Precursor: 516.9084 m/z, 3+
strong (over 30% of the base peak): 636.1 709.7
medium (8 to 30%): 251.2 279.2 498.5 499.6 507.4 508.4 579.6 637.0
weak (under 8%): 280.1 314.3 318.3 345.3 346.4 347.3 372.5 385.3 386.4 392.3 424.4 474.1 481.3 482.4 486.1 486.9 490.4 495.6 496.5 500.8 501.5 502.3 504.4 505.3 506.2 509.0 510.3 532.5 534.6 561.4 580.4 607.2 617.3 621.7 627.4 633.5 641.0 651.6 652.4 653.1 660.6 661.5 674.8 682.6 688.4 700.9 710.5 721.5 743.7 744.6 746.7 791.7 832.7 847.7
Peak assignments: y6+ (721.5) | y10++ (579.6) | y11++ (636.1) | y12++ (709.7) | b2+ (279.2) | b3+ (392.3) | a2+ (251.2)
Possible sequences:
* MFIGEHINSTEDR 90%
Modifications: none; Chemical formula: C65H101N19O23S; Bond coverage: 4 of 12; Neutral mass: 1547.703 Da; Residues whose order the peaks leave open: G4-I7, N8-R13

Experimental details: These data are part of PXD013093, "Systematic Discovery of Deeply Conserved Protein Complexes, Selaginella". The sample is from Selaginella moellendorffii. Recorded for this sample: run type: fraction series; material: green tissue; extract: native protein extract, size exclusion chromatography; fraction: SEC fraction 20. The digestion used trypsin. Acquired on Orbitrap Fusion Lumos. MS2 resolution: low (0.5 m/z tolerance).